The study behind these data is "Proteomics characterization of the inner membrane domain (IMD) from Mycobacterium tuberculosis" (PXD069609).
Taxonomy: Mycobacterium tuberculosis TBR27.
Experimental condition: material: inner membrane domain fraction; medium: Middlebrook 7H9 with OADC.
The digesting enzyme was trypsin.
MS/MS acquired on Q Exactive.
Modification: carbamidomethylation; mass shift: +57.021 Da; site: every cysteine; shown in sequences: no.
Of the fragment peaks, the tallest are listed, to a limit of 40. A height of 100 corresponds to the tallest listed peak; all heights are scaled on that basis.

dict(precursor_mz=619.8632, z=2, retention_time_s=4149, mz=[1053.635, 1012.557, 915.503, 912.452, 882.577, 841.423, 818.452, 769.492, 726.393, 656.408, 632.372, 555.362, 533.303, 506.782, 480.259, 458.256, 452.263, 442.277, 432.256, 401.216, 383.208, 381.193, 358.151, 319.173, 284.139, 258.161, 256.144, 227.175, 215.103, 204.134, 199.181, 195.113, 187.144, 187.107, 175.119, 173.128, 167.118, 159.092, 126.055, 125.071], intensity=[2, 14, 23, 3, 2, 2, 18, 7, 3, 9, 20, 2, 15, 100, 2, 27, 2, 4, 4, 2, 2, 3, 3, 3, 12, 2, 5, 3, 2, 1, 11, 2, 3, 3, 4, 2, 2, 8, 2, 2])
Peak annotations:
175.119,y1 +R
319.173,y3 +GS
432.256,y4 +L
533.303,y5 +T
632.372,y6 +V
818.452,y7 +W
915.503,y8 +P
458.256,y8^2
1012.557,y9 +P
506.782,y9^2
227.175,b2 +LI
401.216,y7-NH3^2
199.181,a2
167.118,int. PP-CO
195.113,int. PP
256.144,int. PW-CO
284.139,int. PW
381.193,int. PPW
383.208,int. PWV
480.259,int. PPWV
159.092,imm W
Proposed sequence: LIPPWVTLGSR
How sure: near certain
Lower-ranked matches: nothing close
Calculated monoisotopic mass: 1237.7183 Da | Mass error: -5.2 ppm | Matched intensity: 84% | Source protein: Putative cytochrome P450 138 (cyp138, P9WPM3) | Location: 176-186 | Species: Mycobacterium tuberculosis | Neutral mass: 1237.712 Da